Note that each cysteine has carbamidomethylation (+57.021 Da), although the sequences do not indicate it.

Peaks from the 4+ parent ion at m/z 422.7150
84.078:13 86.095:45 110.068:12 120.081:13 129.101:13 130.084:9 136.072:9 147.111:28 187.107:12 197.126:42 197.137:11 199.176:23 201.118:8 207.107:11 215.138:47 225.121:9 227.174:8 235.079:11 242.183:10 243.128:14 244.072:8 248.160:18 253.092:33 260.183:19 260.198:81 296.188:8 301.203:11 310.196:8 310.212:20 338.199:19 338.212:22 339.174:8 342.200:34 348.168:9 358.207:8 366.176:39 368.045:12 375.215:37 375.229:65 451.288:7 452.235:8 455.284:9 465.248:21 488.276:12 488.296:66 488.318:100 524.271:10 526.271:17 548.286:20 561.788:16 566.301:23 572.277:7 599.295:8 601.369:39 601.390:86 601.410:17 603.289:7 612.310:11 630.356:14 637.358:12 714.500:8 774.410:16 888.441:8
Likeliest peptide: DHLVTAYNHLFETK
Posterior probability: 0.99
PTMs: none
Molecular formula: C77H114N20O23
Calculated mass: 1686.8366 Da
Precursor mass error: -3.4 ppm
Intensity explained: 28%
Cleavages seen: 11 of 13
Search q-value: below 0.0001
Species: Homo sapiens
Order not fixed by the main ion series: D1-H2, F11-E12
Explained peaks:
84.078 13 ?
86.095 45 imm L/I
110.068 12 ?
120.081 13 imm F
129.101 13 y1-18
130.084 9 y1-17
136.072 9 ?
147.111 28 y1
187.107 12 ?
197.126 42 ?
197.137 11 ?
199.176 23 ?
201.118 8 ?
207.107 11 ?
215.138 47 ?
225.121 9 ?
227.174 8 ?
235.079 11 b2-18
242.183 10 ?
243.128 14 ?
244.072 8 ?
248.160 18 y2
253.092 33 b2
260.183 19 ?
260.198 81 ?
296.188 8 ?
301.203 11 ?
310.196 8 ?
310.212 20 ?
338.199 19 ?
338.212 22 ?
339.174 8 ?
342.200 34 ?
348.168 9 b3-18
358.207 8 ?
366.176 39 b3
368.045 12 ?
375.215 37 ?
375.229 65 ?
451.288 7 ?
452.235 8 ?
455.284 9 ?
465.248 21 b4
488.276 12 ?
488.296 66 ?
488.318 100 ?
524.271 10 y4
526.271 17 y8^2+
548.286 20 b5-18
561.788 16 y9^2+
566.301 23 b5
572.277 7 ?
599.295 8 ?
601.369 39 ?
601.390 86 ?
601.410 17 ?
603.289 7 y10-18^2+
612.310 11 y10^2+
630.356 14 ?
637.358 12 y5
714.500 8 ?
774.410 16 y6
888.441 8 y7

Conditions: The material is from Homo sapiens. Digest: trypsin. MS instrument: TripleTOF 5600.